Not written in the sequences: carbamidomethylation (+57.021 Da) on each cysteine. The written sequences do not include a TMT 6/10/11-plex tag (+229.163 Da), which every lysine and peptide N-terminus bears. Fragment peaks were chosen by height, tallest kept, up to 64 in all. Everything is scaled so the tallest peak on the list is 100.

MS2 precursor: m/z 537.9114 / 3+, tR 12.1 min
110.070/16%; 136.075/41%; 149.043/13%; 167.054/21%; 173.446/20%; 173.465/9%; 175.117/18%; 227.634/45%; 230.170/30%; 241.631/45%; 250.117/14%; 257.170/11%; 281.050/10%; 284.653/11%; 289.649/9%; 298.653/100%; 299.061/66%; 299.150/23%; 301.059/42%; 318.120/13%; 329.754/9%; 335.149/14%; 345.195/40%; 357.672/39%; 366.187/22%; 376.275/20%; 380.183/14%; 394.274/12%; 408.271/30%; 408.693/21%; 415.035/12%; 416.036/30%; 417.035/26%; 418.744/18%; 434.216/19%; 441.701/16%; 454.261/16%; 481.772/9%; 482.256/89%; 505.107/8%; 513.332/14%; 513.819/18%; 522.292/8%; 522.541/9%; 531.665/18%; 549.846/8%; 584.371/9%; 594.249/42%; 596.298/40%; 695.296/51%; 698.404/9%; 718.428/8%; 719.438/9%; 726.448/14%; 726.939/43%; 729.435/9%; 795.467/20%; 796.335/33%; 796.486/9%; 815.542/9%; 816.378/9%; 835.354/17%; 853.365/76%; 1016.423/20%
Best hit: DHNYGTTCVCR
Probability correct: 0.99
PTMs: only the fixed ones
Theoretical neutral mass: 1610.7133 Da
Precursor error: -0.5 ppm
Intensity explained: 51%
Protein's organism: Arabidopsis thaliana
Neutral mass: 1610.712 Da
Assigned peaks: y1 +R (175.12) | y2 +C (335.15) | y3 +V (434.22) | y4 +C (594.25) | y5 +T (695.30) | y6 +T (796.34) | y7 +G (853.37) | y8 +Y (1016.42) | b1 +D (345.20) | b2 +H (482.26) | b2^2 (241.63) | b3 +N (596.30) | b3^2 (298.65) | b4^2 +Y (380.18) | b5 +G (816.38) | b5^2 (408.69) | y2-NH3 (318.12) | y7-H2O (835.35) | b3-H2O^2 (289.65) | a2 (454.26) | immonium H (110.07) | immonium Y (136.08) | tag ion (230.17)

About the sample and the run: Sampled organism(s): Arabidopsis thaliana. Liquid nitrogen grinding, urea lysis, TCA precipitation, trypsin digestion, TMT 6-plex labelling, high pH RP-HPLC into 18 fractions, nanoLC-MS/MS on Q Exactive with EASY-nLC 1000. Sample conditions: material: seedling. Digestion protease: trypsin. Acquisition: HCD on Q Exactive.